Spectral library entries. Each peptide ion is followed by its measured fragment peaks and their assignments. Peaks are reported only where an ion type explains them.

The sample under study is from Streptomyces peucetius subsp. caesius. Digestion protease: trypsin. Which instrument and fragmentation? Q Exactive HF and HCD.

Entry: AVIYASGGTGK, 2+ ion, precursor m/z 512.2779
m/z = 72.08 | RelativeIntensity = 28 | assignment = immonium V
m/z = 74.06 | RelativeIntensity = 5 | assignment = immonium T
m/z = 84.08 | RelativeIntensity = 26 | assignment = immonium K-NH3
m/z = 86.10 | RelativeIntensity = 100 | assignment = immonium L/I
m/z = 129.10 | RelativeIntensity = 18 | assignment = y1-H2O
m/z = 130.09 | RelativeIntensity = 7 | assignment = y1-NH3
m/z = 136.08 | RelativeIntensity = 33 | assignment = immonium Y
m/z = 143.12 | RelativeIntensity = 41 | assignment = a2
m/z = 147.11 | RelativeIntensity = 4 | assignment = y1
m/z = 171.11 | RelativeIntensity = 29 | assignment = b2
m/z = 204.13 | RelativeIntensity = 11 | assignment = y2
m/z = 249.16 | RelativeIntensity = 17 | assignment = IY-CO internal
m/z = 277.15 | RelativeIntensity = 4 | assignment = IY internal
m/z = 284.20 | RelativeIntensity = 6 | assignment = b3
m/z = 419.23 | RelativeIntensity = 9 | assignment = y5
m/z = 506.26 | RelativeIntensity = 13 | assignment = y6
m/z = 577.30 | RelativeIntensity = 27 | assignment = y7
m/z = 740.36 | RelativeIntensity = 21 | assignment = y8
m/z = 853.44 | RelativeIntensity = 9 | assignment = y9
Probability correct: 0.99

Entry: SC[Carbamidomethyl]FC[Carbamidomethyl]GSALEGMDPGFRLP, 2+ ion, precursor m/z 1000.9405
m/z = 155.08 | RelativeIntensity = 2 | assignment = PG internal
m/z = 220.08 | RelativeIntensity = 3 | assignment = a2
m/z = 229.16 | RelativeIntensity = 2 | assignment = y2
m/z = 248.07 | RelativeIntensity = 17 | assignment = b2
m/z = 280.11 | RelativeIntensity = 3 | assignment = C[Carbamidomethyl]F-CO internal
m/z = 308.11 | RelativeIntensity = 5 | assignment = C[Carbamidomethyl]F internal
m/z = 377.13 | RelativeIntensity = 2 | assignment = b3-H2O
m/z = 385.25 | RelativeIntensity = 6 | assignment = y3
m/z = 395.14 | RelativeIntensity = 5 | assignment = b3
m/z = 458.25 | RelativeIntensity = 8 | assignment = PGFR internal
m/z = 551.24 | RelativeIntensity = 3 | assignment = y10-NH3 2+
m/z = 571.33 | RelativeIntensity = 7 | assignment = PGFRL internal
m/z = 589.34 | RelativeIntensity = 3 | assignment = y5
m/z = 669.37 | RelativeIntensity = 2 | assignment = y6-NH3
m/z = 686.40 | RelativeIntensity = 100 | assignment = y6
m/z = 801.42 | RelativeIntensity = 5 | assignment = y7
m/z = 989.49 | RelativeIntensity = 13 | assignment = y9
m/z = 1100.52 | RelativeIntensity = 3 | assignment = y10-H2O
m/z = 1118.53 | RelativeIntensity = 12 | assignment = y10
m/z = 1231.62 | RelativeIntensity = 8 | assignment = y11
m/z = 1302.64 | RelativeIntensity = 6 | assignment = y12
m/z = 1389.68 | RelativeIntensity = 4 | assignment = y13
m/z = 1446.70 | RelativeIntensity = 9 | assignment = y14
m/z = 1606.72 | RelativeIntensity = 4 | assignment = y15
Probability correct: 0.99

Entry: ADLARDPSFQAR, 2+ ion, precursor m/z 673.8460
m/z = 101.07 | RelativeIntensity = 5 | assignment = immonium Q
m/z = 112.09 | RelativeIntensity = 8 | assignment = immonium R-NH3
m/z = 120.08 | RelativeIntensity = 7 | assignment = immonium F
m/z = 158.09 | RelativeIntensity = 10 | assignment = y1-NH3
m/z = 159.08 | RelativeIntensity = 5 | assignment = a2
m/z = 175.12 | RelativeIntensity = 47 | assignment = y1
m/z = 187.07 | RelativeIntensity = 8 | assignment = b2
m/z = 201.12 | RelativeIntensity = 5 | assignment = DL-CO internal
m/z = 229.12 | RelativeIntensity = 6 | assignment = DL internal
m/z = 246.16 | RelativeIntensity = 6 | assignment = y2
m/z = 272.13 | RelativeIntensity = 5 | assignment = RD internal
m/z = 300.15 | RelativeIntensity = 11 | assignment = b3
m/z = 456.25 | RelativeIntensity = 13 | assignment = DLAR internal
m/z = 527.29 | RelativeIntensity = 6 | assignment = b5
m/z = 580.81 | RelativeIntensity = 100 | assignment = y10 2+
m/z = 642.32 | RelativeIntensity = 45 | assignment = b6
m/z = 664.84 | RelativeIntensity = 5 | assignment = parent-H2O 2+
m/z = 688.35 | RelativeIntensity = 6 | assignment = y6-NH3
m/z = 705.37 | RelativeIntensity = 90 | assignment = y6
m/z = 802.39 | RelativeIntensity = 4 | assignment = y7-H2O
m/z = 820.39 | RelativeIntensity = 7 | assignment = y7
m/z = 973.48 | RelativeIntensity = 5 | assignment = b9
m/z = 1030.51 | RelativeIntensity = 8 | assignment = y9-NH3
m/z = 1101.53 | RelativeIntensity = 5 | assignment = b10
m/z = 1144.57 | RelativeIntensity = 6 | assignment = a11
m/z = 1172.57 | RelativeIntensity = 4 | assignment = b11
m/z = 1173.58 | RelativeIntensity = 5 | assignment = b11 13C
Probability correct: 0.99